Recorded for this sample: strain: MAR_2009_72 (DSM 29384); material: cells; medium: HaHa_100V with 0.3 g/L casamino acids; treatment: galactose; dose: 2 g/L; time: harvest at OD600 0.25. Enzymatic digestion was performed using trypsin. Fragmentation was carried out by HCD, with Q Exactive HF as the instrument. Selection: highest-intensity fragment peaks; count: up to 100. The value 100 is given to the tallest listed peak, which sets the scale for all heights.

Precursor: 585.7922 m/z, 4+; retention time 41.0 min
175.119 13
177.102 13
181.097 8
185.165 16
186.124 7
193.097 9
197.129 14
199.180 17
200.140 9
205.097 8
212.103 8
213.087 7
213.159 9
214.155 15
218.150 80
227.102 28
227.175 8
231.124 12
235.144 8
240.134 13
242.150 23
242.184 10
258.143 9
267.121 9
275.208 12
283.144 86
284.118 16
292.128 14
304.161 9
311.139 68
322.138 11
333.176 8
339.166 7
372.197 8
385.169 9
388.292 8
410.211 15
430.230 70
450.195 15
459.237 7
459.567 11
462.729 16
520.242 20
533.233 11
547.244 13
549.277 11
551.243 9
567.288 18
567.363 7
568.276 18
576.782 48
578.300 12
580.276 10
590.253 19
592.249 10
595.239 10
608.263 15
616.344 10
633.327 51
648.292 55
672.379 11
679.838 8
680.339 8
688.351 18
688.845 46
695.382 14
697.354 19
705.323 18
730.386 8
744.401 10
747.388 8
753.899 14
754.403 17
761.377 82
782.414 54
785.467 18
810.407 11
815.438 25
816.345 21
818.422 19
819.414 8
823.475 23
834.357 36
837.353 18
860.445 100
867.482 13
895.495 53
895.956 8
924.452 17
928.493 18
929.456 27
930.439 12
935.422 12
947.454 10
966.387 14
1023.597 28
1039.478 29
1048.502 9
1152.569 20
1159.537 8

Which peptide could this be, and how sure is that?
TGYQTGPEIQILDNDKHPDAK
Chance of being right: 0.99
Competing matches: none close

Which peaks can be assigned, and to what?
y2-H2O (200.140), y2 (218.150), b3 (322.138), y3 (333.176), internal-TGPE (385.169), y4 (430.230), b4 (450.195), y8++ (462.729), y9++ (520.242), b5-H2O (533.233), y5-H2O (549.277), b5 (551.243), y5 (567.288), y10-NH3++ (568.276), y10++ (576.782), y15+++ (578.300), b6-H2O (590.253), b6 (608.263), y11++ (633.327), y12-H2O++ (688.351), y12-NH3++ (688.845), y6 (695.382), y12++ (697.354), b7 (705.323), y13++ (753.899), y13++ isotope (754.403), y7 (810.407), b8-H2O (816.345), y14++ (818.422), b8 (834.357), y8 (924.452), b9 (947.454), y9 (1039.478), y10 (1152.569)

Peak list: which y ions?
y2, y3, y4, y5, y6, y7, y8, y9, y10, y11, y12, y13, y14 and y15.

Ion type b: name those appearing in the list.
b3, b4, b5, b6, b7, b8 and b9.